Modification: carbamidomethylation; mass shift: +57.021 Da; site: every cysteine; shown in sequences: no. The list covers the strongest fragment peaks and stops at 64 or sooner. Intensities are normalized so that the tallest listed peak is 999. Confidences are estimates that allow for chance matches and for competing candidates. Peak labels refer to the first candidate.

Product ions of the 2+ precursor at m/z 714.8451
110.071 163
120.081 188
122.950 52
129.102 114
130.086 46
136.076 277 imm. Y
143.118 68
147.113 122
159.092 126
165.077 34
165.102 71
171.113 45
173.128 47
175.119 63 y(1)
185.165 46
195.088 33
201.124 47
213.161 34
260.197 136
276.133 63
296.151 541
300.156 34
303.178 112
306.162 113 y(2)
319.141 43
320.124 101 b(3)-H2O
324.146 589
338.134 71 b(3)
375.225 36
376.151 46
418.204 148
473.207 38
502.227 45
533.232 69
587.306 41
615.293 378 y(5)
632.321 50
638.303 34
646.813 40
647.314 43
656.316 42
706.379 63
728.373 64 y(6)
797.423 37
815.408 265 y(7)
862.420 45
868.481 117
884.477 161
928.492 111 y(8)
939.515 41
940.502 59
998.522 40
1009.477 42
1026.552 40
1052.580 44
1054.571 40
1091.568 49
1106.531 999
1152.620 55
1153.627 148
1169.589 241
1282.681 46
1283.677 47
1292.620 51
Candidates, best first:
1) SSYYLSLPPDMR | 99%
PTMs: none
Molecular formula: C64H97N15O20S
Precursor mass error: +0.1 ppm
Share of listed intensity explained: 20%
Bonds covered: 7 of 11
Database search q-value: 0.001
Measured neutral mass: 1427.676 Da
Termini: one end was not made by the enzyme
Order not shown by the fragments: S1-Y3, P8-D10

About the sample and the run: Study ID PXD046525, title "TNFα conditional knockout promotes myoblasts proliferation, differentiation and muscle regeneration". Sample source (organism): Mus musculus. Peptides were generated by digestion with trypsin. The instrument in this experiment was Orbitrap Exploris 480; ions were fragmented by HCD.